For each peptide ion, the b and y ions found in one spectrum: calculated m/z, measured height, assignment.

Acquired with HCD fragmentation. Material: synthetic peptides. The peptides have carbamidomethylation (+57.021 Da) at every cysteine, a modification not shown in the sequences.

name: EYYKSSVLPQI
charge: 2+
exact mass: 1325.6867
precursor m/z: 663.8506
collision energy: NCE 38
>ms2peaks
peak 132.102 14 (y1)
peak 260.160 25 (y2)
peak 293.113 26 (b2)
peak 357.213 100 (y3)
peak 456.177 7 (b3)
peak 470.297 4 (y4)
peak 584.271 3 (b4)
peak 671.304 4 (b5)
peak 758.336 5 (b6)
peak 857.404 8 (b7)
peak 970.488 5 (b8)

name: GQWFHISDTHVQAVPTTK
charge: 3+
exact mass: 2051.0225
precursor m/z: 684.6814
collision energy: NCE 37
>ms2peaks
peak 147.113 24 (y1)
peak 186.087 42 (b2)
peak 248.160 35 (y2)
peak 349.208 12 (y3)
peak 372.167 22 (b3)
peak 446.261 100 (y4)
peak 490.780 4 (y9++)
peak 519.235 4 (b4)
peak 541.304 5 (y10++)
peak 545.329 8 (y5)
peak 605.275 16 (b10++)
peak 616.366 11 (y6)
peak 642.333 4 (y12++)
peak 654.810 7 (b11++)
peak 656.294 15 (b5)
peak 698.875 5 (y13++)
peak 718.839 18 (b12++)
peak 744.425 13 (y7)
peak 754.357 16 (b13++)
peak 767.405 6 (y14++)
peak 769.378 14 (b6)
peak 803.892 3 (b14++)
peak 840.939 1 (y15++)
peak 843.493 13 (y8)
peak 852.418 6 (b15++)
peak 856.410 2 (b7)
peak 971.437 9 (b8)
peak 1072.485 10 (b9)
peak 1081.600 1 (y10)
peak 1209.544 3 (b10)
peak 1283.659 4 (y12)
peak 1308.612 2 (b11)
peak 1396.743 1 (y13)

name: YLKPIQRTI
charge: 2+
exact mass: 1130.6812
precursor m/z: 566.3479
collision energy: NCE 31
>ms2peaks
peak 132.102 1 (y1)
peak 277.155 5 (b2)
peak 364.227 6 (y6++)
peak 428.274 20 (y7++)
peak 484.816 1 (y8++)
peak 517.309 3 (y4)
peak 630.393 4 (y5)
peak 727.446 100 (y6)
peak 855.541 17 (y7)
peak 968.625 1 (y8)

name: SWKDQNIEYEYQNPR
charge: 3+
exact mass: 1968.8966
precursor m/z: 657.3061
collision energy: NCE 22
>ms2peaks
peak 175.119 3 (y1)
peak 257.640 2 (y4++)
peak 272.172 35 (y2)
peak 274.119 21 (b2)
peak 339.172 14 (y5++)
peak 380.175 17 (b6++)
peak 386.215 41 (y3)
peak 402.214 3 (b3)
peak 403.693 3 (y6++)
peak 436.717 27 (b7++)
peak 485.225 42 (y7++)
peak 501.238 39 (b8++)
peak 514.273 51 (y4)
peak 517.241 3 (b4)
peak 549.746 6 (y8++)
peak 582.770 16 (b9++)
peak 606.288 3 (y9++)
peak 645.299 9 (b5)
peak 647.291 23 (b10++)
peak 677.337 100 (y5)
peak 728.823 5 (b11++)
peak 759.342 50 (b6)
peak 784.852 3 (y12++)
peak 792.852 5 (b12++)
peak 806.379 66 (y6)
peak 848.900 17 (y13++)
peak 849.873 13 (b13++)
peak 872.426 25 (b7)
peak 969.442 100 (y7)
peak 1001.469 38 (b8)
peak 1098.485 48 (y8)
peak 1164.532 8 (b9)
peak 1211.569 1 (y9)
peak 1293.575 11 (b10)

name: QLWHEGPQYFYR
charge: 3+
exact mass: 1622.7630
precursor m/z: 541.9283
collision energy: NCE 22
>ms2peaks
peak 175.119 3 (y1)
peak 242.150 7 (b2)
peak 243.129 4 (y3++)
peak 324.661 20 (y4++)
peak 338.182 16 (y2)
peak 424.706 29 (b7++)
peak 437.216 21 (y6++)
peak 465.727 11 (y7++)
peak 485.251 66 (y3)
peak 488.735 4 (b8++)
peak 530.248 44 (y8++)
peak 598.778 18 (y9++)
peak 648.314 100 (y4)
peak 691.817 72 (y10++)
peak 748.359 6 (y11++)
peak 776.373 6 (y5)
peak 848.405 6 (b7)
peak 1059.489 5 (y8)

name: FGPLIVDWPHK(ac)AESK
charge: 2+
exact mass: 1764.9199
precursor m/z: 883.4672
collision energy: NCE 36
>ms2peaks
peak 147.113 4 (y1)
peak 205.097 6 (b2)
peak 234.145 14 (y2)
peak 302.150 46 (b3)
peak 363.187 3 (y3)
peak 415.234 25 (b4)
peak 434.225 14 (y4)
peak 528.318 9 (b5)
peak 604.330 37 (y5)
peak 741.389 36 (y6)
peak 781.422 2 (y13++)
peak 838.442 100 (y7)
peak 1024.521 38 (y8)
peak 1139.548 28 (y9)
peak 1238.616 37 (y10)
peak 1351.700 16 (y11)
peak 1464.785 5 (y12)

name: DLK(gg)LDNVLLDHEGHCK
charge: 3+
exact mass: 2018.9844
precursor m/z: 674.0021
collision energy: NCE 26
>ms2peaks
peak 147.113 4 (y1)
peak 229.118 7 (b2)
peak 307.143 5 (y2)
peak 384.166 6 (y6++)
peak 441.680 2 (y7++)
peak 471.256 33 (b3)
peak 498.222 2 (y8++)
peak 501.224 4 (y4)
peak 554.764 5 (y9++)
peak 584.340 5 (b4)
peak 604.298 3 (y10++)
peak 627.340 3 (b10++)
peak 661.320 8 (y11++)
peak 718.833 31 (y12++)
peak 767.325 4 (y6)
peak 775.375 100 (y13++)
peak 857.431 3 (b14++)
peak 882.352 8 (y7)
peak 896.444 41 (y14++)
peak 912.479 3 (b7)
peak 937.447 3 (b15++)
peak 995.436 9 (y8)
peak 1108.520 5 (y9)

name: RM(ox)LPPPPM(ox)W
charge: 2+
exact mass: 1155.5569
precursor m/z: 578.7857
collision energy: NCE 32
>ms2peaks
peak 205.097 10 (y1)
peak 257.644 84 (b4++)
peak 304.144 5 (b2)
peak 306.170 100 (b5++)
peak 352.133 3 (y2)
peak 354.697 48 (b6++)
peak 403.223 13 (b7++)
peak 417.228 77 (b3)
peak 449.185 19 (y3)
peak 476.741 3 (b8++)
peak 514.281 22 (b4)
peak 546.238 26 (y4)
peak 611.333 11 (b5)
peak 643.291 10 (y5)
peak 708.386 6 (b6)
peak 740.344 10 (y6)
peak 952.474 13 (b8)